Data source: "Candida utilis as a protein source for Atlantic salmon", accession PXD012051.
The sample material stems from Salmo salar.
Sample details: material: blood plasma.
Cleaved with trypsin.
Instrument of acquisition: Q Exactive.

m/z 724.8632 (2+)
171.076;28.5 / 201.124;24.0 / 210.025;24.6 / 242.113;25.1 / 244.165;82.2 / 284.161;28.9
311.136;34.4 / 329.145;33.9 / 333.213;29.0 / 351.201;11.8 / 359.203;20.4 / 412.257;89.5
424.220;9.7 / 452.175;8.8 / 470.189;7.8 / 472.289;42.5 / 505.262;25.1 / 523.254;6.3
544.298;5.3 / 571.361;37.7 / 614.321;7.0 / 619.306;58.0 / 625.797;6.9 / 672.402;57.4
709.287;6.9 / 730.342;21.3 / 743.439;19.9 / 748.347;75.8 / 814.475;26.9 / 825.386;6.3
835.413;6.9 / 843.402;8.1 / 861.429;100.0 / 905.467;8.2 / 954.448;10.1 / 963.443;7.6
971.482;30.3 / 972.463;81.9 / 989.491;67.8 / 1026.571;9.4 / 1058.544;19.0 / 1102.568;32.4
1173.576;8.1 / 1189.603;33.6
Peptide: ASTSLQLENGDSVK
Reliability: 0.99
Modified residues: none; Molecular formula: C59H101N17O25; Calculated mass: 1447.7155 Da; Mass error: -2.5 ppm; Species: Salmo salar; Observed mass: 1447.712 Da; Stretches of unproven order: A1-T3, G10-D11, S12-K14
Peak labels: 201.124 is int(SL); 242.113 is b3-H2O; 329.145 is b4-H2O; 333.213 is y3; 505.262 is y5; 619.306 is y6; 730.342 is y7-H2O; 748.347 is y7; 861.429 is y8; 971.482 is y9-H2O; 972.463 is y9-NH3; 989.491 is y9; 1102.568 is y10; 1189.603 is y11